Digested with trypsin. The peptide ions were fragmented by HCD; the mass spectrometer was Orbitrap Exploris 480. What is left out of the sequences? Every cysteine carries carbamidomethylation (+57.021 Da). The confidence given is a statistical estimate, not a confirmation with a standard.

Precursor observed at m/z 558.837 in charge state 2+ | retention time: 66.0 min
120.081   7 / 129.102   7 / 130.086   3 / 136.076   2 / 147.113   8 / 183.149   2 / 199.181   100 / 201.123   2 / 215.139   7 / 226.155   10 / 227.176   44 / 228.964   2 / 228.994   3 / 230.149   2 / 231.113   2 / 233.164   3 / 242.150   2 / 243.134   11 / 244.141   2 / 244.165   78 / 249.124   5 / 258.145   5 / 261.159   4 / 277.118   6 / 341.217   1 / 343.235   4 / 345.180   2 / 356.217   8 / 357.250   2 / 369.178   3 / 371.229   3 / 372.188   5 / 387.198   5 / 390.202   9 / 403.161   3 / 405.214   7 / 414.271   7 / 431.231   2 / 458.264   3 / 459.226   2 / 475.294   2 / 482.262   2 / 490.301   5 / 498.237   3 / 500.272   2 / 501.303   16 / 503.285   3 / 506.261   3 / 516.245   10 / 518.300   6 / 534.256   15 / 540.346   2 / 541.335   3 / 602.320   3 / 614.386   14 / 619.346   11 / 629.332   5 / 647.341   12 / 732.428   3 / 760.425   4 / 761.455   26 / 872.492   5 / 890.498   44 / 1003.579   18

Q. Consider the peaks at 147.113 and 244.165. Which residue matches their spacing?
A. It works out to 97.052, which fits proline (P) (residue mass 97.053).

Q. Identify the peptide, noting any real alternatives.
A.
- ILEFLSGIPK (99%)

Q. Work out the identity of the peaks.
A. y1 147.113, y2 244.165, y3 357.250, y4 414.271, y5 501.303, y6 614.386, y7 761.455, y8 890.498, y9 1003.579, b2 227.176, b3 356.217, b4 503.285, b7 760.425, y1-H2O 129.102, y1-NH3 130.086, y2-H2O 226.155, y5-H2O^2+ 242.150, y8-H2O 872.492, a2 199.181, a4 475.294, a7 732.428, internal LS 201.123, internal LE-CO 215.139, internal FL-CO 233.164, internal LE 243.134, internal EF-CO 249.124, internal LSG 258.145, internal FL 261.159, internal EF 277.118, internal LSGI 371.229, internal LEF-H2O 372.188, internal LEF 390.202, internal FLSG 405.214, F immonium 120.081

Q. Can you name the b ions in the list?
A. b2, b3, b4 and b7.

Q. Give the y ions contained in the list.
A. y1, y2, y3, y4, y5, y6, y7, y8 and y9.

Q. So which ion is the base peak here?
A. m/z 199.181 is due to a2, that is, the first 2 residues (IL), charge 1+, minus CO.